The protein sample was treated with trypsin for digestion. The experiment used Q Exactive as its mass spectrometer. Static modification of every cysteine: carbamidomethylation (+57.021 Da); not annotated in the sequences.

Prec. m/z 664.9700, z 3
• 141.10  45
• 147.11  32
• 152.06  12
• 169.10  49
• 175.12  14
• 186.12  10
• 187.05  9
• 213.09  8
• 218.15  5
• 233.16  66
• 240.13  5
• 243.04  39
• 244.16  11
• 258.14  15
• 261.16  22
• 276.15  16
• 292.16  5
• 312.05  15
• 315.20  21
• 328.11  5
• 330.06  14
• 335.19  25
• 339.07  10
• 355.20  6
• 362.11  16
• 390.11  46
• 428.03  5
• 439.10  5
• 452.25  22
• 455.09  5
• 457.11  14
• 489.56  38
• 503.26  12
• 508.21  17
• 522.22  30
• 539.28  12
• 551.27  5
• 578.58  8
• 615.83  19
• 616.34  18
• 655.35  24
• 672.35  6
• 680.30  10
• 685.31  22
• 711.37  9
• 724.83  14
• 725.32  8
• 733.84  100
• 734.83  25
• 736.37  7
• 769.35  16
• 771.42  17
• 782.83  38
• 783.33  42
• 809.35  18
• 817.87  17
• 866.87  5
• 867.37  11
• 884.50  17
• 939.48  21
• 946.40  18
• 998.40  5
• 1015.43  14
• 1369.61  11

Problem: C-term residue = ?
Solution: Lysine, i.e. K.

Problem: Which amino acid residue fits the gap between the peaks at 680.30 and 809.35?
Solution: The gap comes to 129.05. The residue that fits is glutamate (E), residue mass 129.04.

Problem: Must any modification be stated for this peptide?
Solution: Reportable modification: yes; phosphorylation on S9.

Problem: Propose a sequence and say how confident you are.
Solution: LFPAPPEKS(ph)HEETDSTK
Confidence: very high, 99%
Lower-ranked matches: none close

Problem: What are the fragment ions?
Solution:
m/z 147.11: y1
m/z 233.16: a2
m/z 261.16: b2
m/z 335.19: y3
m/z 355.20: int(PEK)
m/z 452.25: int(PPEK)
m/z 508.21: y9-H3PO4²⁺
m/z 551.27: y5
m/z 680.30: y6
m/z 685.31: y12-H3PO4²⁺
m/z 733.84: y13-H3PO4²⁺
m/z 769.35: y14-H3PO4²⁺
m/z 782.83: y13²⁺
m/z 783.33: y13²⁺+i
m/z 809.35: y7
m/z 817.87: y15-H3PO4²⁺
m/z 866.87: y15²⁺
m/z 946.40: y8
m/z 1015.43: y9-H3PO4
m/z 1369.61: y12-H3PO4

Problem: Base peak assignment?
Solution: The signal at m/z 733.84 corresponds to y13-H3PO4²⁺, namely the last 13 residues (PPEKSHEETDSTK), charge 2+ after loss of phosphoric acid.

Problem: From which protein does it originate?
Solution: Secretogranin-3 (Scg3, P47868, Rattus norvegicus), residues 357 to 373.

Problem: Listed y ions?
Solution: y1, y3, y5, y6, y7, y8, y13 and y15.